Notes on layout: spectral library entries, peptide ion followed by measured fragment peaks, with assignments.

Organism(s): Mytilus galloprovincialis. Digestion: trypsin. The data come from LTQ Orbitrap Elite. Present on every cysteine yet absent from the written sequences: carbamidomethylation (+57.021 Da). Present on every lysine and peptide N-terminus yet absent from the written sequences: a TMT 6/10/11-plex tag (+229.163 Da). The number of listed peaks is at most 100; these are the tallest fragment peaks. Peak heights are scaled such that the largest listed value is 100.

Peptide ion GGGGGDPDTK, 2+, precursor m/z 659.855
mz[113.937]=1;mz[131.398]=1;
mz[132.845]=1;mz[136.076]=6;
mz[141.250]=1;mz[144.321]=1;
mz[156.123]=1;mz[158.093]=2;
mz[169.090]=1;mz[173.150]=3;
mz[175.156]=1;mz[186.153]=3;
mz[188.160]=4;mz[206.074]=1;
mz[213.087]=3;mz[230.170]=47 intact tag;
mz[247.197]=2;mz[251.248]=52;
mz[253.242]=51;mz[253.255]=50;
mz[253.540]=1;mz[255.249]=100;
mz[255.261]=43;mz[257.255]=36;
mz[259.197]=3 a1;mz[259.262]=36;
mz[259.274]=43;mz[261.269]=53;
mz[271.891]=1;mz[277.905]=1;
mz[281.144]=1;mz[287.191]=4 b1;
mz[313.243]=1;mz[314.135]=2 int(PDT);
mz[316.218]=2 a2;mz[322.207]=2;
mz[344.212]=3 b2;mz[351.312]=2;
mz[358.206]=1;mz[373.240]=2 a3;
mz[374.225]=1;mz[376.276]=10 y1;
mz[401.234]=2 b3;mz[407.896]=1;
mz[426.813]=1;mz[430.260]=2 a4;
mz[430.288]=2;mz[433.296]=2;
mz[458.257]=3 b4;mz[458.616]=1;
mz[470.631]=1;mz[476.317]=2;
mz[477.324]=28 y2;mz[482.150]=1;
mz[515.275]=5 b5;mz[517.495]=1;
mz[525.567]=1;mz[534.287]=3;
mz[556.523]=1;mz[558.321]=8;
mz[575.322]=2 y3-NH3;mz[575.890]=1;
mz[592.349]=4 y3;mz[609.116]=2;
mz[629.302]=2;mz[630.305]=61 b6;
mz[667.185]=2;mz[671.394]=2 y4-H2O;
mz[689.403]=42 y4;mz[734.927]=2;
mz[759.311]=2;mz[770.399]=2;
mz[789.644]=1;mz[796.052]=1;
mz[842.385]=20 b8;mz[845.021]=1;
mz[928.528]=2;mz[950.648]=2;
mz[961.439]=3;mz[1074.696]=2;
mz[1089.531]=5;mz[1102.336]=2;
mz[1160.564]=5;mz[1161.577]=13;
mz[1163.581]=20;mz[1183.948]=2;
mz[1217.865]=2;mz[1300.066]=2
Assignment confidence: very high, 99%

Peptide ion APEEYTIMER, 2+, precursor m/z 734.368
mz[102.054]=2 immonium E;mz[104.052]=4 immonium M;
mz[112.087]=2 immonium R-NH3;mz[116.070]=5;
mz[136.075]=19 immonium Y;mz[158.092]=4 y1-NH3;
mz[169.133]=2;mz[173.149]=2;
mz[175.118]=40 y1;mz[176.159]=4;
mz[186.152]=8;mz[187.143]=2;
mz[188.159]=9;mz[199.107]=11;
mz[215.138]=4;mz[217.136]=3;
mz[219.112]=2;mz[227.102]=21;
mz[229.166]=6;mz[229.185]=2;
mz[230.169]=100 intact tag;mz[233.095]=2;
mz[244.128]=4;mz[247.107]=5;
mz[252.096]=2;mz[253.241]=30;
mz[253.253]=78;mz[255.247]=27;
mz[255.260]=27;mz[257.254]=45;
mz[257.266]=18;mz[259.091]=4;
mz[259.260]=54;mz[261.089]=5;
mz[261.268]=51;mz[265.118]=6;
mz[269.124]=5;mz[270.108]=2;
mz[273.211]=35 a1;mz[275.102]=2;
mz[287.134]=5 y2-NH3;mz[293.112]=2;
mz[301.206]=26 b1;mz[304.160]=4 y2;
mz[328.148]=3;mz[356.144]=37 int(PEE);
mz[358.140]=2;mz[360.189]=3;
mz[376.149]=5;mz[376.273]=5;
mz[400.162]=2;mz[404.142]=2 int(EEY-H2O);
mz[418.174]=4 y3-NH3;mz[422.154]=3 int(EEY);
mz[423.038]=2;mz[435.200]=6 y3;
mz[439.178]=2;mz[491.211]=6;
mz[499.306]=3 a3;mz[505.189]=2;
mz[519.206]=11 int(PEEY);mz[527.300]=15 b3;
mz[548.283]=5 y4;mz[576.225]=3;
mz[584.231]=3;mz[592.260]=2;
mz[602.244]=16;mz[620.253]=7 int(PEEYT);
mz[628.344]=5 a4;mz[649.333]=5 y5;
mz[656.342]=30 b4;mz[705.340]=2;
mz[791.411]=7 a5;mz[799.414]=2;
mz[812.392]=12 y6;mz[819.405]=18 b5;
mz[876.421]=4;mz[892.450]=3;
mz[902.442]=7 b6-H2O;mz[920.453]=11 b6;
mz[923.415]=4;mz[941.424]=7;
mz[951.402]=2;mz[1015.544]=3;
mz[1025.649]=2;mz[1070.464]=7;
mz[1124.598]=2;mz[1142.047]=2;
mz[1149.507]=2;mz[1167.530]=32 y9;
mz[1238.565]=8;mz[1269.579]=3;
mz[1292.562]=3;mz[1295.585]=3;
mz[1309.598]=20;mz[1311.586]=4;
mz[1312.611]=12;mz[1313.614]=14;
mz[1314.599]=6;mz[1316.071]=2
Assignment confidence: very high, 99%

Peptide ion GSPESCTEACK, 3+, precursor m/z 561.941
mz[102.055]=11 immonium E;mz[105.066]=5;
mz[110.071]=5;mz[116.016]=5;
mz[125.071]=4;mz[133.043]=35 immonium C(cam);
mz[136.076]=8;mz[153.066]=8;
mz[155.081]=3;mz[171.076]=5;
mz[173.092]=3;mz[173.149]=4;
mz[175.119]=10;mz[176.159]=3;
mz[185.092]=3;mz[186.153]=5;
mz[188.160]=6;mz[199.108]=3;
mz[200.139]=4;mz[203.103]=8;
mz[227.103]=6;mz[228.133]=3;
mz[230.170]=84 intact tag;mz[231.097]=8;
mz[236.141]=3;mz[240.098]=7;
mz[248.181]=3;mz[251.247]=60;
mz[253.254]=100;mz[254.113]=8;
mz[255.248]=76;mz[255.261]=74;
mz[257.255]=49;mz[259.262]=52;
mz[259.274]=35;mz[261.269]=63;
mz[268.656]=3 y2²⁺;mz[282.108]=4;
mz[287.192]=7 b1;mz[300.662]=4;
mz[313.244]=3;mz[315.177]=4;
mz[330.270]=3;mz[331.255]=3;
mz[346.229]=10 a2;mz[356.214]=7 b2-H2O;
mz[374.224]=86 b2;mz[376.275]=78 y1;
mz[393.234]=5;mz[409.277]=2;
mz[429.213]=3;mz[429.252]=3;
mz[433.297]=3;mz[443.281]=26 a3;
mz[445.770]=18;mz[471.275]=3 b3;
mz[521.293]=5;mz[523.344]=4;
mz[536.306]=69 y2;mz[567.025]=3;
mz[572.324]=38 a4;mz[600.319]=94 b4;
mz[607.344]=67 y3;mz[643.357]=3;
mz[659.354]=22 a5;mz[669.342]=18 b5-H2O;
mz[687.352]=39 b5;mz[706.372]=5;
mz[718.374]=6 y4-H2O;mz[730.383]=4;
mz[736.386]=20 y4;mz[747.360]=3;
mz[756.373]=18;mz[801.362]=5;
mz[819.384]=15 a6;mz[837.433]=9 y5;
mz[847.378]=11 b6;mz[877.670]=2;
mz[891.029]=3;mz[894.455]=4;
mz[919.122]=3;mz[930.411]=5 b7-H2O;
mz[948.421]=5 b7;mz[965.395]=3;
mz[966.488]=7;mz[967.492]=17;
mz[969.486]=7;mz[987.181]=3;
mz[989.692]=3;mz[1008.913]=3;
mz[1077.472]=9 b8;mz[1122.609]=12;
mz[1186.849]=3;mz[1246.569]=3;
mz[1382.999]=4;mz[1490.589]=3;
mz[1513.580]=3;mz[1538.833]=3;
mz[1548.566]=3;mz[1620.992]=3
Assignment confidence: very high, 99%